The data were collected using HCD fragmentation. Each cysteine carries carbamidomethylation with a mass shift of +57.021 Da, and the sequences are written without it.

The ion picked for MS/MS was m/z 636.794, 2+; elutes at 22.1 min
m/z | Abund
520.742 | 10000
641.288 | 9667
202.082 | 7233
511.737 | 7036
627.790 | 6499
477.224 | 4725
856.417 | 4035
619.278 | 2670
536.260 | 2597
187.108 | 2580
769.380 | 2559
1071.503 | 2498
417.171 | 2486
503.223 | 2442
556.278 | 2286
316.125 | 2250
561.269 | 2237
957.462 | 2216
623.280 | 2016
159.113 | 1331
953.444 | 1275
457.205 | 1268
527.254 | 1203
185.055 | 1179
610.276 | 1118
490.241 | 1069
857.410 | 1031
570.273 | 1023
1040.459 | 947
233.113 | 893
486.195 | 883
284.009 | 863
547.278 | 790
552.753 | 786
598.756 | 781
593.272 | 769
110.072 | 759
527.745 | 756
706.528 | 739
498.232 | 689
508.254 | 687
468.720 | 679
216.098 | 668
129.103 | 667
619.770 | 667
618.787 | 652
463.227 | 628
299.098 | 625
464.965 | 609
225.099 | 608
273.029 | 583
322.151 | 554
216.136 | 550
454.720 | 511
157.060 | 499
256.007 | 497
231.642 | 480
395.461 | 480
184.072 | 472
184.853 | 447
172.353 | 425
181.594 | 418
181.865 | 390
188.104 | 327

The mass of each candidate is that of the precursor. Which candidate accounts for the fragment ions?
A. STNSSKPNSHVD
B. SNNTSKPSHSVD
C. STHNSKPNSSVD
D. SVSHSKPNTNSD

It is B, SNNTSKPSHSVD.

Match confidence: confident
Annotated peaks: 520.742 = b10++, 641.288 = y6, 202.082 = b2, 511.737 = b10-H2O++, 627.790 = p-H2O++, 477.224 = b9++, 856.417 = y8, 536.260 = y10++, 187.108 = int(SV), 769.380 = y7, 1071.503 = y10, 417.171 = b4, 316.125 = b3, 561.269 = b11-H2O++, 957.462 = y9, 623.280 = y6-H2O, 159.113 = int(SV-CO), 953.444 = b9, 457.205 = y4, 527.254 = y10-H2O++, 185.055 = b2-NH3, 570.273 = b11++, 1040.459 = b10, 233.113 = y2, 486.195 = b5-H2O, 593.272 = y11++, 110.072 = immonium H, 527.745 = y10-NH3++, 508.254 = int(PSHSV), 468.720 = b9-NH3++, 216.098 = int(NT), 299.098 = b3-NH3, 225.099 = int(SH), 322.151 = int(PSH), 216.136 = int(SK), 184.072 = b2-H2O, 188.104 = int(NT-CO)